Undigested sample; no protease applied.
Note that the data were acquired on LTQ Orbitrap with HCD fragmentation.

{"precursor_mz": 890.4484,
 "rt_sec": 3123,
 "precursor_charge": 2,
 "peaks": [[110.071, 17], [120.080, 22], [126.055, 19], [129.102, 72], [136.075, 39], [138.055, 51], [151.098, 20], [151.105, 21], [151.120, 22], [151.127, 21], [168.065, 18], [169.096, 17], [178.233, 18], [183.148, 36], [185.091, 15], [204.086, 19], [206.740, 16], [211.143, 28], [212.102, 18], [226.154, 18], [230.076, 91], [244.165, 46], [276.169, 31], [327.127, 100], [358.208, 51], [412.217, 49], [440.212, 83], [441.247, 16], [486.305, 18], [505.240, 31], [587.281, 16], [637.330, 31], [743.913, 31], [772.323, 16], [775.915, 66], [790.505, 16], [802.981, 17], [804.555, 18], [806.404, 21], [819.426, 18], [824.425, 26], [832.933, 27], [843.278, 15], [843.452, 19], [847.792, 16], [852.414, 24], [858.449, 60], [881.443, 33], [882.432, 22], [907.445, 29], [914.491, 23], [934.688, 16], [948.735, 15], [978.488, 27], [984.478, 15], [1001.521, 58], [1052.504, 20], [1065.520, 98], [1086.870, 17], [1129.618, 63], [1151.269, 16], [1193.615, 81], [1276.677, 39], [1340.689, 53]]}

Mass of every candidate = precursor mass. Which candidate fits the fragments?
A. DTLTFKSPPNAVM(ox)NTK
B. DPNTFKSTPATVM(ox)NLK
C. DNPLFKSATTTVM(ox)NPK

C
Matching the b and y ions to the spectrum gives 1 for A, 2 for B and 15 for C.

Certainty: firm
Ions assigned:
m/z 120.08: immonium F
m/z 129.10: y1-H2O
m/z 183.15: internal PL-CO
m/z 211.14: internal PL
m/z 212.10: internal NP
m/z 226.15: y2-H2O
m/z 230.08: b2
m/z 244.17: y2
m/z 276.17: internal FK
m/z 327.13: b3
m/z 358.21: y3
m/z 412.22: a4
m/z 440.21: b4
m/z 441.25: y4-CH4SO
m/z 486.31: internal PLFK
m/z 505.24: y4
m/z 587.28: b5
m/z 743.91: y14-CH4SO^2+
m/z 775.92: y14^2+
m/z 806.40: y7
m/z 824.43: y15-NH3^2+
m/z 832.93: y15^2+
m/z 843.45: y8-CH4SO
m/z 858.45: precursor-CH4SO^2+
m/z 881.44: precursor-H2O^2+
m/z 907.45: y8
m/z 914.49: y9-CH4SO
m/z 978.49: y9
m/z 1001.52: y10-CH4SO
m/z 1065.52: y10
m/z 1129.62: y11-CH4SO
m/z 1193.62: y11
m/z 1276.68: y12-CH4SO
m/z 1340.69: y12